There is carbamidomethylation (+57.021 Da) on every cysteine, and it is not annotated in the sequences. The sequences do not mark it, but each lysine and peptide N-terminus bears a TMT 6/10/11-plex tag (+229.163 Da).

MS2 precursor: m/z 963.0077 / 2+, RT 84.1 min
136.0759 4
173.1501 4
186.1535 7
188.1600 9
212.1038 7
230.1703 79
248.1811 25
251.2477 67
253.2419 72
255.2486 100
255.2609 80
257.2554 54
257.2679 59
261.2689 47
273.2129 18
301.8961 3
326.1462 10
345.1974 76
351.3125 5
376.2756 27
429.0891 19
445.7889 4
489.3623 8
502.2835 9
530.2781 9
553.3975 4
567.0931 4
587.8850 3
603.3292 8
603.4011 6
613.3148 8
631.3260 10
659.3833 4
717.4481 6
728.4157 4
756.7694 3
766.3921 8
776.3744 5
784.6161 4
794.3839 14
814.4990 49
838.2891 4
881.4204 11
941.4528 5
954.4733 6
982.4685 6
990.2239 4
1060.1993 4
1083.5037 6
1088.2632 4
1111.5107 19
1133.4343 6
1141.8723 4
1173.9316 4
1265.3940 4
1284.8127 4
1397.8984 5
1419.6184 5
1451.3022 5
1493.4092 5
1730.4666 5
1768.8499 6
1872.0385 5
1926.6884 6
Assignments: immonium Y (136.08), cleaved tag (230.17), int(PNN) (326.15), b1 (345.20), y1 (376.28), y2 (489.36), a3 (502.28), b3 (530.28), a4 (603.33), y3 (603.40), b4-H2O (613.31), b4 (631.33), y4 (717.45), a5 (766.39), b5-H2O (776.37), b5 (794.38), y5 (814.50), b6 (881.42), a7 (954.47), b7 (982.47), b8 (1111.51), b11-NH3 (1419.62)
Rank 1: N[+0.9840]GQTYSTEPNNLK, 99%
Modified residues: deamidation on N1
Elemental formula: C77[13C]8H135N19[15N]2O29
Error: +3.4 ppm
Explained intensity: 36%
Bonds covered: 11 of 12
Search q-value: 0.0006
Protein match: Large ribosomal subunit protein eL28 (A0A3Q2DKE8)
Position in protein: 21-33
Precursor neutral mass: 1924.001 Da
Order not shown by the fragments: G2-Q3

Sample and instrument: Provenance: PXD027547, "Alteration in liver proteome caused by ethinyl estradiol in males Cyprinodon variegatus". The sample derives from Cyprinodon variegatus. Sample conditions: run type: fraction series; material: liver; sex: male; TMT mix: 5 ethinyl estradiol 100 ng/L pools and 5 solvent control (DMSO) pools; time: 7 days exposure. The digest was prepared with trypsin. The instrument was LTQ Orbitrap Elite.